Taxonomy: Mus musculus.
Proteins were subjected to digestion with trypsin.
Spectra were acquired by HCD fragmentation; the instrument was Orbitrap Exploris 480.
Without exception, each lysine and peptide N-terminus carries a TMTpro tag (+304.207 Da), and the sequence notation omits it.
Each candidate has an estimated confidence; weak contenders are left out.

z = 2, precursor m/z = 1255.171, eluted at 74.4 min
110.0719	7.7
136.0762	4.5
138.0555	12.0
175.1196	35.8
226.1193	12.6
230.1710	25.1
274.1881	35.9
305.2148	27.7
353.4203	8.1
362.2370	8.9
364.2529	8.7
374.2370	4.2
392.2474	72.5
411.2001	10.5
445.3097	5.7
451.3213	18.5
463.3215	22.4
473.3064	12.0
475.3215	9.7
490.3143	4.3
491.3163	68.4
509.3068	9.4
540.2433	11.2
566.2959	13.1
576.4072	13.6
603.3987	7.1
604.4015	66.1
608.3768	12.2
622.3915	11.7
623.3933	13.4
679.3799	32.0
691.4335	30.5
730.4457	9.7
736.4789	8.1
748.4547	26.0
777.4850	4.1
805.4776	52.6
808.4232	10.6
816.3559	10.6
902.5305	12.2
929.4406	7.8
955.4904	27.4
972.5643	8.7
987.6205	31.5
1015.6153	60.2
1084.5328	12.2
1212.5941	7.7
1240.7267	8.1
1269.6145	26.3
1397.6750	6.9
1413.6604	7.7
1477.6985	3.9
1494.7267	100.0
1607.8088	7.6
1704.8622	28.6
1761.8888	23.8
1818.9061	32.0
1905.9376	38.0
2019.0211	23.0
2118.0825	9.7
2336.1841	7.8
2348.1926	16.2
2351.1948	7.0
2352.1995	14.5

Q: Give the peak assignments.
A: 175.1196 y1; 274.1881 y2; 566.2959 y4; 679.3799 y5; 808.4232 y6; 955.4904 y7; 1084.5328 y8; 1212.5941 y9; 1269.6145 y10; 1397.6750 y11; 1494.7267 y12; 1607.8088 y13; 1704.8622 y14; 1761.8888 y15; 1818.9061 y16; 1905.9376 y17; 2019.0211 y18; 2118.0825 y19; 392.2474 b1; 491.3163 b2; 604.4015 b3; 691.4335 b4; 748.4547 b5; 805.4776 b6; 902.5305 b7; 1015.6153 b8; 1240.7267 b10; 1477.6985 y12-NH3; 473.3064 b2-H2O; 730.4457 b5-H2O; 364.2529 a1; 463.3215 a2; 576.4072 a3; 777.4850 a6; 987.6205 a8; 226.1193 internal PQ; 411.2001 internal PQGQ; 540.2433 internal PQGQE; 136.0762 immonium Y; 305.2148 cleaved tag

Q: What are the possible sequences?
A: SVLSGGPLPQGQEFELYEVR, probability 99%

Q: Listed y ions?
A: y1, y2, y4, y5, y6, y7, y8, y9, y10, y11, y12, y13, y14, y15, y16, y17, y18 and y19.

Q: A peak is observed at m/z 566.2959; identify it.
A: Assignment for m/z 566.2959: y4, i.e. the last 4 residues (YEVR), charge 1+.

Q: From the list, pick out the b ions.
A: b1, b2, b3, b4, b5, b6, b7, b8 and b10.